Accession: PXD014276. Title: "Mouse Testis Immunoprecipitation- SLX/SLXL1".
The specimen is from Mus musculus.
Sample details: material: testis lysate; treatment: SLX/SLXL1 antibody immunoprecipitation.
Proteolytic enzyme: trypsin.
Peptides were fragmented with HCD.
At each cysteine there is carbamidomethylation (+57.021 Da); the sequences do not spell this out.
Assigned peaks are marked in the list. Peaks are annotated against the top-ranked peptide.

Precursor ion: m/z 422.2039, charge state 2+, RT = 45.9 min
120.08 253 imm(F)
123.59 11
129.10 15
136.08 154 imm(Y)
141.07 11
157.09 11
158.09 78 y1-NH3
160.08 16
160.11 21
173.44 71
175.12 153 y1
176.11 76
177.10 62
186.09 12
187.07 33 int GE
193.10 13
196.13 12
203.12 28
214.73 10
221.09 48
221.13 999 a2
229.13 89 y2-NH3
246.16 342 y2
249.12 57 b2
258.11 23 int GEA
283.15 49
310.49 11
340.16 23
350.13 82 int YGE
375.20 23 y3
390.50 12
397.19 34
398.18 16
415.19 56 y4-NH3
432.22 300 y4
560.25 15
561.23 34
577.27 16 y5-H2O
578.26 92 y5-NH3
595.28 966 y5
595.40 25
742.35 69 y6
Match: TFYGEAR
Match probability: 0.99
Lower-ranked matches: none
Calculated monoisotopic mass: 842.3923 Da
Cleavages seen: 6 of 6
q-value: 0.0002
Source protein: Tudor domain-containing protein 6 (Tdrd6, P61407)
Residues: 1743-1749
Species: Mus musculus
Stretches of unproven order: none